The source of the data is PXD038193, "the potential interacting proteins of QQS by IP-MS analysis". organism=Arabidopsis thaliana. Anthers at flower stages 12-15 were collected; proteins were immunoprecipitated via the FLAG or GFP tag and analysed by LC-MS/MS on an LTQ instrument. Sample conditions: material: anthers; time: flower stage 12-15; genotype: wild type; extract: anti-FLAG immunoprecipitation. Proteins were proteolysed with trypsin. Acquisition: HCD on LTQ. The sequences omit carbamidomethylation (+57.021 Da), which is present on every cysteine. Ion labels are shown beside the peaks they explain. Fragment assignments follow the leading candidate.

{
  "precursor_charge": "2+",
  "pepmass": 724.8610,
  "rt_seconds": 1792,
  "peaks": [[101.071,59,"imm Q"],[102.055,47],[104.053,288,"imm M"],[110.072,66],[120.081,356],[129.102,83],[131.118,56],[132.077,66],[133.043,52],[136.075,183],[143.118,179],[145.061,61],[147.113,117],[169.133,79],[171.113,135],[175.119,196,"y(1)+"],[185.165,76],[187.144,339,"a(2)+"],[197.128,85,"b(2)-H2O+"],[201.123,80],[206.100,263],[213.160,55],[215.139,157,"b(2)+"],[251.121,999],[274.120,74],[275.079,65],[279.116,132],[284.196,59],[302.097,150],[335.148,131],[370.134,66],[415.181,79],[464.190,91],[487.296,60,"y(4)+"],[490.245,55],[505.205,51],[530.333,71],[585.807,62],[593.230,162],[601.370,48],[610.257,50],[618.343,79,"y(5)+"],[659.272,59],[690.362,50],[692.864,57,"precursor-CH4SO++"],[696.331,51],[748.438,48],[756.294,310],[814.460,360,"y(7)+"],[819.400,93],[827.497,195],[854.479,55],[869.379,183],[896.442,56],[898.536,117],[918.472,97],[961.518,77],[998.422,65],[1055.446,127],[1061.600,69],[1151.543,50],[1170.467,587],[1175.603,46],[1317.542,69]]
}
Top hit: TLGTDM[+15.9949]PVMAQIR
Confidence: 90%
Could also be: none
Mods: oxidation on M6
Error: -6.1 ppm
Share of listed intensity explained: 20%
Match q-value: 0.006
Likely co-fragmented peptide: ICGTVVESLPM[+15.9949]AR/2 at m/z 724.86, with b(2)+ at 274.12 | y(4)+ at 490.25 | y(6)+ at 690.36 | y(7)+ at 819.40 | y(8)+ at 918.47 | y(11)+ at 1175.60